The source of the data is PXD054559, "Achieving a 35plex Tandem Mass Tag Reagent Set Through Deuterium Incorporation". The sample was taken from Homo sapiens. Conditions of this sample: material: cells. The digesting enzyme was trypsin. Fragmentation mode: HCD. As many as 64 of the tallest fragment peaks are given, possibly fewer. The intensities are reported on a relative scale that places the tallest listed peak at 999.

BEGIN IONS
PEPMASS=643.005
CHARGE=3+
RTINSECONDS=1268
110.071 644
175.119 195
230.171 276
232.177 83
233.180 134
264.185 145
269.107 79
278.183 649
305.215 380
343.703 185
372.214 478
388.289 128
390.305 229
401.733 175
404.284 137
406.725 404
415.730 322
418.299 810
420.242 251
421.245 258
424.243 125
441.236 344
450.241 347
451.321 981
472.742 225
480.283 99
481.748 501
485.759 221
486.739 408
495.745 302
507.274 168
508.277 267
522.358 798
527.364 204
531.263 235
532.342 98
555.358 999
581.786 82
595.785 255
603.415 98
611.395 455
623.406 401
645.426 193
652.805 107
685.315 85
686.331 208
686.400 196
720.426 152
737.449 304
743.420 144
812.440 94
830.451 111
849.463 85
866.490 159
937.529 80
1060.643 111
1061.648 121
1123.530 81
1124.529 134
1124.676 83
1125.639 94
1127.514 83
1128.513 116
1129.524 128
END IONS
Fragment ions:
- y1 +K[TMTpro], 451.321
- y2 +A, 522.358
- y3 +T, 623.406
- y4 +N, 737.449
- y5 +E, 866.490
- y6 +A, 937.529
- b1 +[TMTpro]-I, 418.299
- b2 +H, 555.358
- b2++, 278.183
- b3 +M, 686.400
- b3++, 343.703
- b4 +G, 743.420
- b4++, 372.214
- b5 +S, 830.451
- b5++, 415.730
- b6++ +C[Carbamidomethyl], 495.745
- b7++ +A, 531.263
- b8++ +E, 595.785
- b9++ +N, 652.805
- y4-NH3, 720.426
- y5-NH3, 849.463
- b5-H2O, 812.440
- b5-H2O++, 406.725
- b6-H2O++, 486.739
- a1, 390.305
- a2, 527.364
- internal HM, 269.107
- Imm-H, 110.071
- whole tag, 305.215
Assignment: [TMTpro]-IHMGSC[Carbamidomethyl]AENTAK[TMTpro] - 99%
Calculated monoisotopic mass: 1925.9948 Da; Matched intensity: 62%; Cleavages seen: 11 of 11; Protein: Acetyl-CoA acetyltransferase, mitochondrial (ACAT1, P24752); Location: 191-202; Measured neutral mass: 1925.993 Da; Residues whose order the peaks leave open: none